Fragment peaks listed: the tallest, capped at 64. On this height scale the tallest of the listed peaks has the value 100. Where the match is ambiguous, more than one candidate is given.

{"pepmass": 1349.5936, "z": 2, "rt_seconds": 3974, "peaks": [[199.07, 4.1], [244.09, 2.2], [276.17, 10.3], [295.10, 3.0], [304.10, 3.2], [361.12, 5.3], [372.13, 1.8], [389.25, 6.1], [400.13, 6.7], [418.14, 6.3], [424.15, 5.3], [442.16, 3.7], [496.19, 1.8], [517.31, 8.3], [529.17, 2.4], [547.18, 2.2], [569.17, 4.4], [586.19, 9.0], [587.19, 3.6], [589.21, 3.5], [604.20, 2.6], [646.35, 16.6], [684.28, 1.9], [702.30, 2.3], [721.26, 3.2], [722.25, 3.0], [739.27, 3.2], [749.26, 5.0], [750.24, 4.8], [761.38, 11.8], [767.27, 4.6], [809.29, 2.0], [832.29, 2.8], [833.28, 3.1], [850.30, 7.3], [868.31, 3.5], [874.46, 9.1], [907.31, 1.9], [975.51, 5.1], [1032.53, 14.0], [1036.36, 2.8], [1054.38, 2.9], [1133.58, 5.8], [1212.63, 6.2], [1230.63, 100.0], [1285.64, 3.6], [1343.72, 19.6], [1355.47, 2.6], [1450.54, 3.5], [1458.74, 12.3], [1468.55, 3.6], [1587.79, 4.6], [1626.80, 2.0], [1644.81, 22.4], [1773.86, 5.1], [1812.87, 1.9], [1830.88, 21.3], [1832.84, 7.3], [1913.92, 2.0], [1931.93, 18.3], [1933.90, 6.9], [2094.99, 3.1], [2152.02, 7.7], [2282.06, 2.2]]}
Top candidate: ENC[Propionamide]EGYTGEGEDLPTGTLDEQITR
P(correct): 0.90
Precursor error: +0.5 ppm; Cleavages seen: 21 of 23; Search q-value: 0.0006; Protein match: Uncharacterized protein (Esi_0103_0021, D8LCE7); Protein positions: 135-158; Organism: Ectocarpus siliculosus
Explained peaks: 276.17 [y2 +TR] | 389.25 [y3 +I] | 517.31 [y4 +Q] | 646.35 [y5 +E] | 761.38 [y6 +D] | 874.46 [y7 +L] | 975.51 [y8 +T] | 1032.53 [y9 +G] | 1133.58 [y10 +T] | 1230.63 [y11 +P] | 1343.72 [y12 +L] | 1458.74 [y13 +D] | 1587.79 [y14 +E] | 1644.81 [y15 +G] | 1773.86 [y16 +E] | 1830.88 [y17 +G] | 1931.93 [y18 +T] | 2094.99 [y19 +Y] | 2152.02 [y20 +G] | 244.09 [b2 +EN] | 418.14 [b3 +C[Propionamide]] | 547.18 [b4 +E] | 604.20 [b5 +G] | 767.27 [b6 +Y] | 868.31 [b7 +T] | 1054.38 [b9 +GE] | 1355.47 [b12 +GED] | 1468.55 [b13 +L] | 1212.63 [y11-H2O] | 1626.80 [y15-H2O] | 1812.87 [y17-H2O] | 1913.92 [y18-H2O] | 400.13 [b3-H2O] | 529.17 [b4-H2O] | 586.19 [b5-H2O] | 749.26 [b6-H2O] | 750.24 [b6-NH3] | 850.30 [b7-H2O] | 1036.36 [b9-H2O] | 1450.54 [b13-H2O] | 739.27 [a6] | 304.10 [int(C[Propionamide]E)] | 361.12 [int(C[Propionamide]EG)]

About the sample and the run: Taxonomy: Ectocarpus siliculosus. The study surveys histone post-translational modifications in the brown alga Ectocarpus by mass spectrometry of gel-purified histones. It combines this census with ChIP-seq and RNA-seq of sporophyte and gametophyte generations to relate histone marks to generation-biased gene expression. The deposited runs are identification runs. Recorded for this sample: strain: Ec32; material: histones from isolated nuclei; extract: acid-extracted histones, SDS-PAGE gel band, protease digest. Digestion: trypsin. Mass spectrometer Q Exactive HF-X, fragmentation HCD.